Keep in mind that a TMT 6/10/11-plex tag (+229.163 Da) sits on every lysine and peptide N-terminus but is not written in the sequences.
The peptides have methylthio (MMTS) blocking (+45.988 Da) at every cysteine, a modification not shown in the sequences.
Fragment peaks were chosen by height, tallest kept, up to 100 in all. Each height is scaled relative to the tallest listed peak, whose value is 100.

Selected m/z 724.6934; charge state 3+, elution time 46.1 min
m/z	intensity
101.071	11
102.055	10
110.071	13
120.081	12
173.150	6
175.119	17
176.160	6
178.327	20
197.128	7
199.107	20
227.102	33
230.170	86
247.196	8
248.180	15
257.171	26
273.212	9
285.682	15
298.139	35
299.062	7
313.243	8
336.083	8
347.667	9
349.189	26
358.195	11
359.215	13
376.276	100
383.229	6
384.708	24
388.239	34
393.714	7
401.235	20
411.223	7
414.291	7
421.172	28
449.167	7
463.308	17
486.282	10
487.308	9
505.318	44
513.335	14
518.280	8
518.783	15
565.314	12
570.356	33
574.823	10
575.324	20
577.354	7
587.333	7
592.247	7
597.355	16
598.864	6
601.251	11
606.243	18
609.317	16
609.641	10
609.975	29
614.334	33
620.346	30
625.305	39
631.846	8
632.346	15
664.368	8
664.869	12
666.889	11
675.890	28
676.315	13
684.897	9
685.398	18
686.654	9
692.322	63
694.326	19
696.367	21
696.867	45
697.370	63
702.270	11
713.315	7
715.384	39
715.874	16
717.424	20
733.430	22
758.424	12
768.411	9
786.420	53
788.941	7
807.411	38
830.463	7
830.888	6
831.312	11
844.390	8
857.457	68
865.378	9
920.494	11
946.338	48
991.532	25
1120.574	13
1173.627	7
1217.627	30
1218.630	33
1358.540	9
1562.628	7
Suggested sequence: SAPETAAPEALLS[+79.9663]PHSER (very high, 99%)
Formula: C87[13C]4H148N24[15N]O34P; Monoisotopic mass: 2171.0463 Da; Precursor mass error: +5.6 ppm; Share of listed intensity explained: 37%; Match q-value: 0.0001; Taxon: Mus musculus; Precursor neutral mass: 2171.058 Da
Annotated peaks: 102.06 = immonium E; 110.07 = immonium H; 175.12 = y1; 230.17 = whole tag; 298.14 = APE internal; 347.67 = y6-98^2+; 388.24 = b2; 411.22 = PEAL internal; 609.32 = y11-98^2+; 614.33 = b4; 625.31 = y5; 694.33 = y6-98; 697.37 = b5-18; 715.38 = b5; 758.42 = a6; 768.41 = b6-18; 786.42 = b6; 807.41 = y7-98; 844.39 = y15^2+; 857.46 = b7; 920.49 = y8-98; 991.53 = y9-98; 1120.57 = y10-98; 1217.63 = y11-98; 1218.63 = y11-98 isotope

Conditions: The sample under study is from Mus musculus. Experimental condition: strain: C57BL/6J; material: quadriceps muscle; extract: TiO2 phosphopeptide enrichment (acetyl-lysine flow-through); sex: male; mixed groups: young, aged, aged + Corylin, pooled reference. The proteins had been digested by trypsin. Instrument: Orbitrap Fusion Lumos.